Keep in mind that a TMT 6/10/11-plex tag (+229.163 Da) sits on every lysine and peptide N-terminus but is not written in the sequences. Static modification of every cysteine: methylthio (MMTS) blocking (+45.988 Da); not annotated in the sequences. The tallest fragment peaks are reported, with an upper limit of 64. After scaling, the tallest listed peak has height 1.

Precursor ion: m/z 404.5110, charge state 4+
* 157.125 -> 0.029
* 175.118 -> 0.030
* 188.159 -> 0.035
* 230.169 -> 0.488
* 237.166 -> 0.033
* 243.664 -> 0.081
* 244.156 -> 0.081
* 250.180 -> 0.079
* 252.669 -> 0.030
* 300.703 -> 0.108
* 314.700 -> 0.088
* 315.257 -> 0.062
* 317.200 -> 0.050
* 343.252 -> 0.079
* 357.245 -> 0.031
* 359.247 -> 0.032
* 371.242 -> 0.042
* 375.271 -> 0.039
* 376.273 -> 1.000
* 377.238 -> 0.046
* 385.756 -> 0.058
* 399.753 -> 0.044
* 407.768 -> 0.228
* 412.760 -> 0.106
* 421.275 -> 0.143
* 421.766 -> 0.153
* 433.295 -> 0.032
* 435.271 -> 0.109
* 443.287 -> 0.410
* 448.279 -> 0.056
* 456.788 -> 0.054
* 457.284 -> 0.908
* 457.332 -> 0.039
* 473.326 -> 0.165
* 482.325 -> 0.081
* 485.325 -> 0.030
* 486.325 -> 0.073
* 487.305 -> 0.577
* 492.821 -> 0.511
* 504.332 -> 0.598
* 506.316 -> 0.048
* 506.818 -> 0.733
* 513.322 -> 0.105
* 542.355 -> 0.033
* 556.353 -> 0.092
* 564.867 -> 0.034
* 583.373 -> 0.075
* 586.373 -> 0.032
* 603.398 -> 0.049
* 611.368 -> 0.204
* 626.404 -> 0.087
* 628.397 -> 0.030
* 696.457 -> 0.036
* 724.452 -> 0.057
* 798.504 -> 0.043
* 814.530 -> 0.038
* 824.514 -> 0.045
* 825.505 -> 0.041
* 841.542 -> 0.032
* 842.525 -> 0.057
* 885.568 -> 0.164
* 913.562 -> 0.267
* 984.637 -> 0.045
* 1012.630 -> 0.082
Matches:
#1 IRELTAVVQK	0.99
Chemical formula: C67[13C]8H133N17[15N]2O19
Mass error: -5.3 ppm
Backbone bonds with an ion: 9 of 9
Measured neutral mass: 1614.015 Da
Fragment assignments: y1 376.27 | b6^2 457.28 | b7^2 506.82 | y2 504.33 | y2-NH3 487.31 | intact tag 230.17 | b6 913.56 | b3-NH3 611.37 | a6 885.57 | b5^2 421.77 | b5-H2O^2 412.76 | b8^2 556.35 | b3^2 314.70 | b7 1012.63 | y2-NH3^2 244.16 | b2-NH3 482.33 | b2^2 250.18 | b1 343.25 | y2-H2O 486.33 | a1 315.26 | b4-NH3 724.45 | b5 842.53 | b6-H2O^2 448.28 | y3 603.40 | a7 984.64 | b5-H2O 824.51 | b4^2 371.24 | b5-NH3 825.51 | a5 814.53 | y1-NH3 359.25 | y3-NH3 586.37 | b3 628.40 | y2^2 252.67

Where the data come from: The study covers Mus musculus and Rattus norvegicus. Cleavage enzyme: trypsin. Acquired on Q Exactive HF.